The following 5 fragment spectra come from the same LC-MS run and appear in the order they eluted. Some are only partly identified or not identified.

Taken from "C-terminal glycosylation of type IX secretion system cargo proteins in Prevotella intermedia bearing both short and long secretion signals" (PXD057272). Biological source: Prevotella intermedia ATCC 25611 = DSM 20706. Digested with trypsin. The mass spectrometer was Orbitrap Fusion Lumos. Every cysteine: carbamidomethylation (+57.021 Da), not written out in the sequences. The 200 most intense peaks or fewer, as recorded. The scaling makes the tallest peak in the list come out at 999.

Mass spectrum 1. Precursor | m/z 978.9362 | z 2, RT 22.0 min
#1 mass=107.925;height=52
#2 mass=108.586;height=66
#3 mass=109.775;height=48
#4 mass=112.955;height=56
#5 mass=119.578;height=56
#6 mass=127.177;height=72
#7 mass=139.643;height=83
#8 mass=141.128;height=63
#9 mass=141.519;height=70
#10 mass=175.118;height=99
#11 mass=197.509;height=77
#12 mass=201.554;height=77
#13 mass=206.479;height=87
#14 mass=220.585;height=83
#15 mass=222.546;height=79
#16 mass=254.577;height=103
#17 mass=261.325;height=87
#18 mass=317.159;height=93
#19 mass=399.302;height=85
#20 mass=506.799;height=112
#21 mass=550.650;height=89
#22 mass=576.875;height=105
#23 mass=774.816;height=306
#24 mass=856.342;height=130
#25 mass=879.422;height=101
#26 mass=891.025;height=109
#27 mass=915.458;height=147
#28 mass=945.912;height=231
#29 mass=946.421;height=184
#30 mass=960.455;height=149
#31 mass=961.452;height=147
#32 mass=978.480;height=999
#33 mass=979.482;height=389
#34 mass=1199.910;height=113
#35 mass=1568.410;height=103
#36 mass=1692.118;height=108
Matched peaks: none
Candidate: no peptide assigned
Measured neutral mass: 1955.858 Da

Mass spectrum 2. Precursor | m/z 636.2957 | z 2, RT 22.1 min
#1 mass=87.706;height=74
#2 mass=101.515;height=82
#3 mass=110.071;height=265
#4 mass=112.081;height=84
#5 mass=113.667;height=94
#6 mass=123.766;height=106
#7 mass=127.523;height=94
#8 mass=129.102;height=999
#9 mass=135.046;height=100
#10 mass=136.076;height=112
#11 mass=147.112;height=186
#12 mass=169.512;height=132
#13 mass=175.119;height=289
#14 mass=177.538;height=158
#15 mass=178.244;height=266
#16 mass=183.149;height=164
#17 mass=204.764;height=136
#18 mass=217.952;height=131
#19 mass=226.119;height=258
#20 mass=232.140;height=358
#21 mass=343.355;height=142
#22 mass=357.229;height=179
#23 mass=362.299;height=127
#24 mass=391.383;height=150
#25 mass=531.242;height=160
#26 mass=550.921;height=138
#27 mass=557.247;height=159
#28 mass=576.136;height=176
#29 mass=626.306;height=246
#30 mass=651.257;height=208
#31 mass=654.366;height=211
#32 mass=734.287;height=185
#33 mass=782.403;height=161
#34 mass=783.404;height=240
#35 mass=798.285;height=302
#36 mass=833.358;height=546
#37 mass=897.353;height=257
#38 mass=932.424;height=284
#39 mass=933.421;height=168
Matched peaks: y1 at 175.12; y2 at 232.14; y6 at 651.26; y7 at 798.29; y8 at 897.35; y7-CH4SO at 734.29; y8-CH4SO at 833.36; y9-CH4SO at 932.42; b3-H2O at 357.23; y9-CH4SO M+1 at 933.42
Candidate: KFVVM[Oxidation]SGCDGR (very likely)
Modifications: oxidation on M5 | Theoretical neutral mass: 1270.5798 Da | Measured neutral mass: 1270.577 Da

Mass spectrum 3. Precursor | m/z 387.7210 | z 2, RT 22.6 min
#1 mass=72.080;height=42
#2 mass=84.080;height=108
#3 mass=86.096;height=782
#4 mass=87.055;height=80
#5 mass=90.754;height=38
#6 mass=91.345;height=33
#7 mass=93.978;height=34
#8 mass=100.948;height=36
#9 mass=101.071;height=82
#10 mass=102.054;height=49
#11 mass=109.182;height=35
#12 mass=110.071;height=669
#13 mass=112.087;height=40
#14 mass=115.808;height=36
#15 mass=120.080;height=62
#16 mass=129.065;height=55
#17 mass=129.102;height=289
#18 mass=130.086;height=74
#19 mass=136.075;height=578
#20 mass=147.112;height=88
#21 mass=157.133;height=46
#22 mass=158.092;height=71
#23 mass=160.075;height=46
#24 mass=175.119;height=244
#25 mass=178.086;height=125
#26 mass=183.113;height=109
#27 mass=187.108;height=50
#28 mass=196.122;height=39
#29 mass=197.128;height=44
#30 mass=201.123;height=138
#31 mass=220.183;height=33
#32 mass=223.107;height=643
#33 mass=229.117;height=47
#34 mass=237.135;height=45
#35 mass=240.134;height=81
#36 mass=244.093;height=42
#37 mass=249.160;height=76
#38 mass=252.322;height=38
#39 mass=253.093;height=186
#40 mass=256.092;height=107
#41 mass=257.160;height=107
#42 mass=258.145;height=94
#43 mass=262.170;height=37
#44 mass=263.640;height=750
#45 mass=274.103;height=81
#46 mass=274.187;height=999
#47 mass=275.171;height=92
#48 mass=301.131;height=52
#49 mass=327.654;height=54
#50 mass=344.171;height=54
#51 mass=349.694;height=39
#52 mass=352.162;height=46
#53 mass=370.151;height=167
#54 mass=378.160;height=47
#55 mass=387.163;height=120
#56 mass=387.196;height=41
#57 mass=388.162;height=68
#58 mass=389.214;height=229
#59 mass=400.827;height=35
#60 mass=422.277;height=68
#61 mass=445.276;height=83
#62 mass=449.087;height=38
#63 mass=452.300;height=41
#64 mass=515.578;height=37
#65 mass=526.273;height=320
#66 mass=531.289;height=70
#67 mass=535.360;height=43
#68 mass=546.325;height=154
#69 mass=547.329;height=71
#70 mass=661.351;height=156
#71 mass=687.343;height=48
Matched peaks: y1 at 147.11; y2 at 275.17; y4 at 445.28; y5 at 546.33; y6 at 661.35; b2 at 229.12; y1-H2O at 129.10; y1-NH3 at 130.09; y2-H2O at 257.16; y2-NH3 at 258.15; a2 at 201.12; imm K-NH3 at 84.08; imm L/I at 86.10; imm Q at 101.07; y5 M+1 at 547.33
Candidate: LDTGLQK (very likely)
Modifications: none | Theoretical neutral mass: 773.4283 Da | Measured neutral mass: 773.427 Da

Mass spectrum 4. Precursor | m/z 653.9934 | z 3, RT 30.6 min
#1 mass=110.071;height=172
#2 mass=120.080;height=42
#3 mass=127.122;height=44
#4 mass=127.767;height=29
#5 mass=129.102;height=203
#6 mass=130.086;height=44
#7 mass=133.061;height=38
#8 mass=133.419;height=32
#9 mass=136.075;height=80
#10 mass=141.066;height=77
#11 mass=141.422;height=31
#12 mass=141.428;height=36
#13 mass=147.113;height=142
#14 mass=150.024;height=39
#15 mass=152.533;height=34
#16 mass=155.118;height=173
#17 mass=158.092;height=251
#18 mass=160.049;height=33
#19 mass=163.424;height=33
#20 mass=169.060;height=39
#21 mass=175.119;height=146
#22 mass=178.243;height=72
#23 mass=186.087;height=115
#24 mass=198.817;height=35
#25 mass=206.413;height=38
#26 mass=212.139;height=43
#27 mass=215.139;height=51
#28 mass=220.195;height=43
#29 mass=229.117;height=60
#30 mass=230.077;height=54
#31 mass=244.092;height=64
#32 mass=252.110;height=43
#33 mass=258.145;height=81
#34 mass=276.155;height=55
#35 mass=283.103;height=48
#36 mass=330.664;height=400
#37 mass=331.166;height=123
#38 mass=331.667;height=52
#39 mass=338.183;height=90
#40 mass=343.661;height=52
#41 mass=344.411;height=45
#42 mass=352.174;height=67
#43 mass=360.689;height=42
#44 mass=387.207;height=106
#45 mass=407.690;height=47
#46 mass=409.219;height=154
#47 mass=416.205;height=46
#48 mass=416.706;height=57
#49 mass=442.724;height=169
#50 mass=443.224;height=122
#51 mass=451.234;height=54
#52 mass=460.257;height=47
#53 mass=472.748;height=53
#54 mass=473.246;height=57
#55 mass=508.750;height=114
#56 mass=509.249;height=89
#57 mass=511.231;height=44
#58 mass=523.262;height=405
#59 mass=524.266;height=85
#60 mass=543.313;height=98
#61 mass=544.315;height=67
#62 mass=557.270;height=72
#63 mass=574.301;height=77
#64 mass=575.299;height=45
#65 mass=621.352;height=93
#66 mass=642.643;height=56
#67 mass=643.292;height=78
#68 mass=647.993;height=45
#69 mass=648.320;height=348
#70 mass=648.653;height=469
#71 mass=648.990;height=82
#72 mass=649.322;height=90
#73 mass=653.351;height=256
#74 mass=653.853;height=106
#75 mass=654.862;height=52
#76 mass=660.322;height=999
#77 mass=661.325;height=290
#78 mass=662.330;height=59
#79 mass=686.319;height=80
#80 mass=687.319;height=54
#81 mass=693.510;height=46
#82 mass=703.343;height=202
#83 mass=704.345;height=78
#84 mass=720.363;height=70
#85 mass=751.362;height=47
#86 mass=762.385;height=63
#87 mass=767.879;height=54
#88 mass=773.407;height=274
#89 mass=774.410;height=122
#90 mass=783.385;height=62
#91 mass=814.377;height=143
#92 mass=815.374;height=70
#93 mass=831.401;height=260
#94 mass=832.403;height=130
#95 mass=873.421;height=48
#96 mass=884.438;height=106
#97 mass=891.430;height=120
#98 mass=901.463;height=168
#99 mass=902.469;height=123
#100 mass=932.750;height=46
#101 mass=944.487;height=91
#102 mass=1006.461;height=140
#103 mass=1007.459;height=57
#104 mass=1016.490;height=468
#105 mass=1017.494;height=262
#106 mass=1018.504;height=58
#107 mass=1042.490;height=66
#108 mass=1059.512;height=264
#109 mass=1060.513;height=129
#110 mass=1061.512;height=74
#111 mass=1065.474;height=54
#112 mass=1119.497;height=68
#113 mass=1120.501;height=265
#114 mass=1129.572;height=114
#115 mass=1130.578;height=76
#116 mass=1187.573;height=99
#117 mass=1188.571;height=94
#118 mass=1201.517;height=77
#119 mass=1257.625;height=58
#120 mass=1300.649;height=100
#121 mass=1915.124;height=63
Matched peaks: none
Candidate: no peptide assigned
Measured neutral mass: 1958.958 Da

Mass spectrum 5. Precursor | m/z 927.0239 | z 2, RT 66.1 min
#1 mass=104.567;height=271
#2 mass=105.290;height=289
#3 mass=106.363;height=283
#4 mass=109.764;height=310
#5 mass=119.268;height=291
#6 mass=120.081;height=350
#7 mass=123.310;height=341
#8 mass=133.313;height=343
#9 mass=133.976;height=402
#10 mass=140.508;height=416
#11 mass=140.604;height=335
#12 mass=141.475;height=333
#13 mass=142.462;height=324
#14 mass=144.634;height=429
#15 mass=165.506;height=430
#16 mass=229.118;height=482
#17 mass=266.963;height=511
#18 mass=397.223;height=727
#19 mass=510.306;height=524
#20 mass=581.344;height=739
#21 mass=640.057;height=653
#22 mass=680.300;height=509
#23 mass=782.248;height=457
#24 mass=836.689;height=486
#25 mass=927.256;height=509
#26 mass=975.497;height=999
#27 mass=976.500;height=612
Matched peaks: none
Candidate: no confident match
Measured neutral mass: 1852.033 Da